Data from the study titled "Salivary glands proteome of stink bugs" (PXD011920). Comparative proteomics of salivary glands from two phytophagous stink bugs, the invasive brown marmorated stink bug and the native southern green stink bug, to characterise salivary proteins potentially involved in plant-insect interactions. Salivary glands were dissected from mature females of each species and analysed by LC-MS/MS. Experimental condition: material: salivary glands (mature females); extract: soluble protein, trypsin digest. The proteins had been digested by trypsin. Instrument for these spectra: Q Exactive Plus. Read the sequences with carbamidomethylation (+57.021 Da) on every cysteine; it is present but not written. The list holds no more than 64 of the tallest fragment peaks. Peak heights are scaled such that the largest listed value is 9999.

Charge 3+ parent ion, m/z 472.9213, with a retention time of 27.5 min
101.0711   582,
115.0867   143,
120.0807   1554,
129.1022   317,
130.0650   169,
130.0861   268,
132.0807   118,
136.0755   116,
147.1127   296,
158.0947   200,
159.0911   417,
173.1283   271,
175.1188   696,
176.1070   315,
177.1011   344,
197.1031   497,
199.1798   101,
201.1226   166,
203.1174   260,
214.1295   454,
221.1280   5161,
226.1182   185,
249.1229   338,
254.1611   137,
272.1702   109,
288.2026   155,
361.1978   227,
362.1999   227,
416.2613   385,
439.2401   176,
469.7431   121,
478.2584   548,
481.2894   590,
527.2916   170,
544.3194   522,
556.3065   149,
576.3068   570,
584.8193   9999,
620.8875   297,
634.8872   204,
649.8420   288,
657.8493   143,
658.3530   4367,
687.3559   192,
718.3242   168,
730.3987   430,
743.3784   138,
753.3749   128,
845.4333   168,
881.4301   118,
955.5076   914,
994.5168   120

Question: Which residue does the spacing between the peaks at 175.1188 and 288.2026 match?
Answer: Taking the difference yields 113.0838, in agreement with leucine or isoleucine (L/I), residue mass 113.0841.

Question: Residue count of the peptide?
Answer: The peptide is 11 residues long.

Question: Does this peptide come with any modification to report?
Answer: No, none.

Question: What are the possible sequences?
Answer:
1. TFGRPQWQQLR - confident

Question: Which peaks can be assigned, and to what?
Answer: 584.8193 y9 2+ | 221.1280 a2 | 658.3530 y10 2+ | 120.0807 Imm-F | 955.5076 y7 | 175.1188 y1 | 101.0711 Imm-Q | 576.3068 y9-NH3 2+ | 478.2584 y7 2+ | 544.3194 y4 | 214.1295 internal-GR | 730.3987 y5 | 159.0911 Imm-W | 416.2613 y3 | 249.1229 b2 | 649.8420 y10-NH3 2+ | 361.1978 internal-FGR | 158.0947 y1-NH3 | 687.3559 b6 | 226.1182 internal-PQ | 439.2401 y10 3+ | 527.2916 y4-NH3 | 288.2026 y2 | 556.3065 y8 2+ | 254.1611 internal-RP | 469.7431 y7-NH3 2+